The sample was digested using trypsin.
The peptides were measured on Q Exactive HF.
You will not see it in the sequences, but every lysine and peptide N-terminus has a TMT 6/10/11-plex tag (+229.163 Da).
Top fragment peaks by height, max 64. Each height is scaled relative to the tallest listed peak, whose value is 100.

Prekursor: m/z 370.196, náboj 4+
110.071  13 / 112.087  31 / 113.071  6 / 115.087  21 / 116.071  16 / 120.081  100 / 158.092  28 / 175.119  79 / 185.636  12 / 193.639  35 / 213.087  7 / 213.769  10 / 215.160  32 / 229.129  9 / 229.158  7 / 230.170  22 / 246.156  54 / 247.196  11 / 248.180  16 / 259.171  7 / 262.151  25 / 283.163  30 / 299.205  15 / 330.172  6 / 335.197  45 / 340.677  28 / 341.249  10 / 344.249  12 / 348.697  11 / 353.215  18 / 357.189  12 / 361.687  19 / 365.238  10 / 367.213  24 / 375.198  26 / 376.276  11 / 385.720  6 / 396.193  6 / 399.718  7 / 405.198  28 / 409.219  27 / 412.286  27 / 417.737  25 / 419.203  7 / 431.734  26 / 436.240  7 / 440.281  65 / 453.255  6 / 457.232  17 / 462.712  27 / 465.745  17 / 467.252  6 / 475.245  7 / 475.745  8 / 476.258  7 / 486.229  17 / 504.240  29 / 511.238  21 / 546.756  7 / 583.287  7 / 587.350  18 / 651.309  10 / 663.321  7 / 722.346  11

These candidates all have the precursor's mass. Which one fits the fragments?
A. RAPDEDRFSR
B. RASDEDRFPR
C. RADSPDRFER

Best fit: A

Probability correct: 99%
Fragment matches:
120.08	Imm-F
175.12	y1
440.28	b2-NH3
335.20	b4++
193.64	b1++
112.09	Imm-R-NH3
283.16	y4++
405.20	y6++
158.09	y1-NH3
340.68	y5++
409.22	y3
462.71	y7++
262.15	y2
230.17	tag ion
511.24	y8++
457.23	b6++
357.19	b7+++
229.16	b2++
399.72	b5++
419.20	DRF internal
546.76	y9++
213.09	PD internal
663.32	y5-NH3
396.19	y6-H2O++